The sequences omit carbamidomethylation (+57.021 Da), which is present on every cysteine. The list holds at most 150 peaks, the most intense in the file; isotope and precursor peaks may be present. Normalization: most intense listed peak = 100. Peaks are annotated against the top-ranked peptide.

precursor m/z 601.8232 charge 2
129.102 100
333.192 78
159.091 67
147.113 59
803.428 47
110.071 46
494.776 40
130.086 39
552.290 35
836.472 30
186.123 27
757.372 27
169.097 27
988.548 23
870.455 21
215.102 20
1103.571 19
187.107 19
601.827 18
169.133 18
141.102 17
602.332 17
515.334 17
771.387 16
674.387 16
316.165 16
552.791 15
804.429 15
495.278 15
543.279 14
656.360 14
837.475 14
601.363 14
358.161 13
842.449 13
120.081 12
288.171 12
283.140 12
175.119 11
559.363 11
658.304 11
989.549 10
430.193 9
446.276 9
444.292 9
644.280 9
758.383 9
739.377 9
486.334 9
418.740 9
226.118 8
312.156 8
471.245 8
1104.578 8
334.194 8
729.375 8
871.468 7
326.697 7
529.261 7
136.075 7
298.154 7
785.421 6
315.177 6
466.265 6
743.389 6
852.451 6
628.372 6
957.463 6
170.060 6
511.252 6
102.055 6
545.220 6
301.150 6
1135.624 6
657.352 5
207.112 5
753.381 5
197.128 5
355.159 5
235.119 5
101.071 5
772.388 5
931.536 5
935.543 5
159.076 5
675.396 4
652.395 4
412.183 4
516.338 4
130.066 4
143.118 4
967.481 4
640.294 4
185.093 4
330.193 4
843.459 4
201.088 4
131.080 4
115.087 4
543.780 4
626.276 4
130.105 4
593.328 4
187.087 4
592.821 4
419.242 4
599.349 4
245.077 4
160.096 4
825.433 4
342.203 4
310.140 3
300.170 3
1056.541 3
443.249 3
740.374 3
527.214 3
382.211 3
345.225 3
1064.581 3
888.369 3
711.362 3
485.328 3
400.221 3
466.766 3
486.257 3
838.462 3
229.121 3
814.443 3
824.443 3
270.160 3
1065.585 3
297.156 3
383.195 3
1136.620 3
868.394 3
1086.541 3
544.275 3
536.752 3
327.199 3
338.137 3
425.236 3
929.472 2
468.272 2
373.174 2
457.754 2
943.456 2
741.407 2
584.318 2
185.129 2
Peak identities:
102.055 → Imm-E
129.102 → y1-H2O
130.086 → y1-NH3
130.105 → y1-H2O 13C
147.113 → y1
159.091 → Imm-W
160.096 → Imm-W 13C
186.123 → internal GK
187.107 → a2
215.102 → b2
245.077 → internal ED
300.170 → internal IW
301.150 → internal DGK
316.165 → y2-NH3
333.192 → y2
334.194 → y2 13C
342.203 → internal DLI
355.159 → internal KED-H2O
358.161 → internal EDL
373.174 → internal KED
382.211 → b4-H2O
383.195 → b4-NH3
400.221 → b4
430.193 → internal DGKE
446.276 → y3
457.754 → y7-NH3^2
466.265 → y7^2
466.766 → y7^2 13C
471.245 → internal EDLI
486.257 → internal KEDL
494.776 → y8^2
495.278 → y8^2 13C
511.252 → b5-H2O
529.261 → b5
543.279 → y9-H2O^2
543.780 → y9-H2O^2 13C
552.290 → y9^2
552.791 → y9^2 13C
559.363 → y4
592.821 → precursor-H2O^2
593.328 → precursor-H2O^2 13C
601.827 → precursor^2
602.332 → precursor^2 13C
626.276 → b6-H2O
674.387 → y5
675.396 → y5 13C
729.375 → a7
757.372 → b7
785.421 → y6-H2O
803.428 → y6
804.429 → y6 13C
852.451 → b8-H2O
870.455 → b8
988.548 → y8
989.549 → y8 13C
1056.541 → b9
1086.541 → y9-NH3
1103.571 → y9
1104.578 → y9 13C
Shortlist:
- VDGKEDLIWK, 99%
Monoisotopic mass: 1201.6343 Da; Backbone bonds with an ion: 9 of 9; Order taken from the database: none

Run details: Cleavage enzyme: trypsin. The mass spectrometer was Orbitrap Exploris 480.